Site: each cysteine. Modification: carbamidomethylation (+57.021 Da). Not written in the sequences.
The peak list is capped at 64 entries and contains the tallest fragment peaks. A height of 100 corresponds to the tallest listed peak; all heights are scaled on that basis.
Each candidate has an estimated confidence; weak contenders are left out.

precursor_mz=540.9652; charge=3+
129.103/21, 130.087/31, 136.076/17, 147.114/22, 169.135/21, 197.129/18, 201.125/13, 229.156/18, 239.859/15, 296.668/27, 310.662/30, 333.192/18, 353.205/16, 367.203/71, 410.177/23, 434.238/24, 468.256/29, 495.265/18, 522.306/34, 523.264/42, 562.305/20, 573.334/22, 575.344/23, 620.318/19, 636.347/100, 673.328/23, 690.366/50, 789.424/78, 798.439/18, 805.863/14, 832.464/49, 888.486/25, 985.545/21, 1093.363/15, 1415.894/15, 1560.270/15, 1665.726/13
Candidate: SAGHGILPVVQQTWK
Confidence: 99%
Elemental formula: C74H117N21O20
Share of listed intensity explained: 66%
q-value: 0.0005
Source protein: Acid phosphatase (AO090011000300, Q2U0U6)
Organism: Aspergillus oryzae
Termini: one end was not made by the enzyme
Annotated peaks: 129.103 y1-H2O, 130.087 y1-NH3, 147.114 y1, 169.135 int. PV-CO, 197.129 int. PV, 333.192 y2, 367.203 b8 2+, 410.177 b5, 434.238 y3, 495.265 a6, 523.264 b6, 562.305 y4, 636.347 b7, 673.328 y5-NH3, 690.366 y5, 789.424 y6, 832.464 b9, 888.486 y7, 985.545 y8

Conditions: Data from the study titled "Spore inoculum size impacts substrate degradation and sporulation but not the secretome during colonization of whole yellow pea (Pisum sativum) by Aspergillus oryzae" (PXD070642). Species in the dataset: Lathyrus oleraceus and Aspergillus oryzae RIB40. Conditions of this sample: material: aqueous extract of colonized pea; time: 7 days; medium: whole yellow pea (solid-state fermentation). Enzyme used for proteolysis: trypsin. The measurements were made on Orbitrap Exploris 480.